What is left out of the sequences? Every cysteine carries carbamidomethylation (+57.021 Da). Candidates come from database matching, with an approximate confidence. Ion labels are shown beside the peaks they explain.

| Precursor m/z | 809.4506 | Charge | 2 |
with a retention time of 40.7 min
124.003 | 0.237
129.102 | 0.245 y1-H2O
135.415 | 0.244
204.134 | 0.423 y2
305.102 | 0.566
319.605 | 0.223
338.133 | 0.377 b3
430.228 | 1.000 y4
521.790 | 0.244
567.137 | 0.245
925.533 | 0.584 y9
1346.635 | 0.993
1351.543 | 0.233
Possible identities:
- (-17.03)-QPELNKPVVLSPEGK (0.90)
Error: +5.7 ppm; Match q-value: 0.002; Source protein: Cyclin-dependent protein kinase regulator pho80 (SMACR_02427, A0A8S8ZUS1); Residues: 160-174; Neutral mass: 1616.887 Da; Order not shown by the fragments: Q1-E3, L4-K6, P7-S11, P12-E13, G14-K15

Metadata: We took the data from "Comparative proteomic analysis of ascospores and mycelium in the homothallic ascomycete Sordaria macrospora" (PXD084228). Sample from Sordaria macrospora. Conditions of this sample: genotype: wild type; medium: SWG medium. Digestion: trypsin. Instrument and fragmentation method: Q Exactive HF, HCD.